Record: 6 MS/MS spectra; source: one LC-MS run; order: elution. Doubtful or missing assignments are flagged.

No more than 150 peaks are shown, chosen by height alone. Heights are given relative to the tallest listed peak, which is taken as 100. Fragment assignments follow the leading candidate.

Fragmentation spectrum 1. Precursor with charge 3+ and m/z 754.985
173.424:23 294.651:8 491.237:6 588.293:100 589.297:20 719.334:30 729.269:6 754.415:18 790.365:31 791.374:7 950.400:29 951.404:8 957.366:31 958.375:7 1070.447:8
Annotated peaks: 294.65 y5^2; 491.24 y4; 588.29 y5; 589.30 y5 iso1; 719.33 y6; 790.37 y7; 791.37 y7 iso1; 950.40 y8; 951.40 y8 iso1; 957.37 b8; 958.38 b8 iso1; 1070.45 b9
Putative peptide: LN(deam)STHC(cam)QDINEC(cam)AMPGVC(cam)R
Estimated probability: 0.75
Alternatives: LNSTHC(cam)Q(deam)DINEC(cam)AMPGVC(cam)R - 0.15

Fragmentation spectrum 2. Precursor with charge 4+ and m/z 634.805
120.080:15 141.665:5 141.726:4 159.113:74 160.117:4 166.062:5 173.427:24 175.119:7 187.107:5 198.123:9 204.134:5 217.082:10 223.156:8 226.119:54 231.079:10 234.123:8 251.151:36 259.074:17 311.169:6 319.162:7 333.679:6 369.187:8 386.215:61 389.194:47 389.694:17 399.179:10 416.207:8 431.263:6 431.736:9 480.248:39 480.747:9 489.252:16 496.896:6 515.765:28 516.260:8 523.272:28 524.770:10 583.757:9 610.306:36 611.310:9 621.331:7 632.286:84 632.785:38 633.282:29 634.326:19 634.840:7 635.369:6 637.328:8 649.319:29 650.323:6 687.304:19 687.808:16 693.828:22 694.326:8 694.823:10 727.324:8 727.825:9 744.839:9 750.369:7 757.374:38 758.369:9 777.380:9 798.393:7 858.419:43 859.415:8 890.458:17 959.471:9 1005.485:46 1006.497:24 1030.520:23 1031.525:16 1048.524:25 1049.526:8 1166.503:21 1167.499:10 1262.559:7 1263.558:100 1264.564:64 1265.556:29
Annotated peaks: nothing assigned
Putative peptide: no peptide assigned

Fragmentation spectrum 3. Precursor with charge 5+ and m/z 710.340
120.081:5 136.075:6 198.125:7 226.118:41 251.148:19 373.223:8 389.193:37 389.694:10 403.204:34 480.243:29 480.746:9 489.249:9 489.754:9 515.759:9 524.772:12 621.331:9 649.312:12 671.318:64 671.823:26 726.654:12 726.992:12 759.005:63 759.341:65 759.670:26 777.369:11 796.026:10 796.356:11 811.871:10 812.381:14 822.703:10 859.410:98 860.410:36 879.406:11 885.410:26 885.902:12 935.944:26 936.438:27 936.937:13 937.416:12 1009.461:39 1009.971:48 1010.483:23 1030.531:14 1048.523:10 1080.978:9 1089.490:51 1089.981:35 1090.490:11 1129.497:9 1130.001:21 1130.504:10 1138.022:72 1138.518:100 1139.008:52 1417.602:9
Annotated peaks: 120.08 imm F; 198.13 int PQ-CO; 226.12 int PQ; 251.15 b2; 389.19 b6^2; 389.69 b6^2 iso1; 403.20 y3; 480.24 b8-H2O^2; 480.75 b8-H2O^2 iso1; 489.25 b8^2; 489.75 b8^2 iso1; 515.76 b9-H2O^2; 524.77 b9^2; 649.31 b5; 671.32 y11^2; 671.82 y11^2 iso1; 726.65 y17^3; 726.99 y17^3 iso1; 759.01 y18^3; 759.34 y18^3 iso1; 759.67 y18^3 iso2; 777.37 b6; 811.87 y13^2; 859.41 y7; 860.41 y7 iso1; 885.41 y14^2; 935.94 y15^2; 936.44 y15^2 iso1; 936.94 y15^2 iso2; 1009.46 y16^2; 1009.97 y16^2 iso1; 1030.53 b9-H2O; 1048.52 b9; 1080.98 y17-NH3^2; 1089.49 y17^2; 1129.50 y18-NH3^2; 1130.00 y18-NH3^2 iso1; 1130.50 y18-NH3^2 iso2; 1138.02 y18^2; 1138.52 y18^2 iso1
Putative peptide: LHNFHQLSAPQPC(cam)FTFSH(cam)PNRDPMIDNNR
Estimated probability: 0.70

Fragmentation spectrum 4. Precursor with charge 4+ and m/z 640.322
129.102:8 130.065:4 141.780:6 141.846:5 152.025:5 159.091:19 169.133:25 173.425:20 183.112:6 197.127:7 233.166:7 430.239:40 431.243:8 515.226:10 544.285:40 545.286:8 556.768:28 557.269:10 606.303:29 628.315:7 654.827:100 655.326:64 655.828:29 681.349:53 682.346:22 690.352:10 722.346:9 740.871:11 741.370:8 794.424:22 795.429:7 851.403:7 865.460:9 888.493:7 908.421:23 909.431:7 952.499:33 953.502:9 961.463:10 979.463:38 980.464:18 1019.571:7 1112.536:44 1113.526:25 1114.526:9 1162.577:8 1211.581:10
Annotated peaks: 159.09 imm W; 169.13 int PV-CO; 197.13 int PV; 430.24 b3; 431.24 b3 iso1; 515.23 int PVC(cam)SA; 544.29 y5; 545.29 y5 iso1; 556.77 y10^2; 557.27 y10^2 iso1; 606.30 y11^2; 628.32 int PVC(cam)SAI; 654.83 y12^2; 655.33 y12^2 iso1; 655.83 y12^2 iso2; 681.35 y6; 690.35 y13^2; 722.35 b5; 740.87 y14^2; 741.37 y14^2 iso1; 794.42 y7; 795.43 y7 iso1; 865.46 y8; 908.42 b6; 909.43 b6 iso1; 952.50 y9; 953.50 y9 iso1; 961.46 b7-H2O; 979.46 b7; 980.46 b7 iso1; 1112.54 y10; 1113.53 b19^2; 1162.58 b9-NH3; 1211.58 y11
Putative peptide: KVW(ox)YEWAVTAPVC(cam)SAIHNPTGR
Estimated probability: 0.60
Alternatives: KVWYEW(ox)AVTAPVC(cam)SAIHNPTGR - 0.10
Positional isomers that this scan does not fully resolve.

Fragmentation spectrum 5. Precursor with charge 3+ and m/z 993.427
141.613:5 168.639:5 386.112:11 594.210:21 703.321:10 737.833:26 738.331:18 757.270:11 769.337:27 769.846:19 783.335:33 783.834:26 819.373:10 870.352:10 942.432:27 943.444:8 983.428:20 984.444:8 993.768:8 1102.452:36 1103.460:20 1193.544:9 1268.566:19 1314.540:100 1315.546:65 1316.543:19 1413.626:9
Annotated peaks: 386.11 b3; 594.21 b5; 703.32 b12^2; 757.27 b6; 783.34 b13^2; 783.83 b13^2 iso1; 870.35 b7; 942.43 y8; 983.43 b8; 1102.45 y9; 1103.46 y9 iso1; 1268.57 b11; 1314.54 y11; 1315.55 y11 iso1; 1316.54 y11 iso2; 1413.63 y12
Putative peptide: C(cam)QN(-nh3)AHYLLLGDHC(cam)VPDC(cam)PSGYYAER
Estimated probability: 0.25
Alternatives: C(cam)Q(-nh3)NAHYLLLGDHC(cam)VPDC(cam)PSGYYAER - 0.15
Positional isomers that this scan does not fully resolve.

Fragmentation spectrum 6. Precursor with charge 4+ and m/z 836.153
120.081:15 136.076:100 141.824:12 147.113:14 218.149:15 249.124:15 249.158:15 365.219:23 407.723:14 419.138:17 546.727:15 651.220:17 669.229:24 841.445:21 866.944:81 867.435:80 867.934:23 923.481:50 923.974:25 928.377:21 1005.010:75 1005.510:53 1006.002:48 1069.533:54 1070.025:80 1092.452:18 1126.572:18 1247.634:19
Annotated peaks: 120.08 imm F; 136.08 imm Y; 147.11 y1; 218.15 y2; 249.12 a2; 365.22 y3; 419.14 b3-H2O; 669.23 b5-H2O; 841.45 y7; 866.94 y15^2; 923.48 y16^2; 928.38 b7; 1005.01 y17^2; 1005.51 y17^2 iso1; 1069.53 y18^2; 1247.63 y11
Putative peptide: EFC(cam)SYLQYLEYLSQNRPPPN(deam)AYELFAK
Estimated probability: 0.65
Alternatives: EFC(cam)SYLQYLEYLSQN(deam)RPPPNAYELFAK - 0.15
Positional isomers that this scan does not fully resolve.

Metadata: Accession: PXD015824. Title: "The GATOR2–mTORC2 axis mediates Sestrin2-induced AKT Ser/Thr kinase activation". The sample is from Homo sapiens. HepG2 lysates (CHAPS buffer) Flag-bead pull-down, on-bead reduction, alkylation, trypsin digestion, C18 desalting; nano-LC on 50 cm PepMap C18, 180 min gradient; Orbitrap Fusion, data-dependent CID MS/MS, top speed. Protease for the digest: trypsin. MS instrument: Orbitrap Fusion | fragmentation: HCD.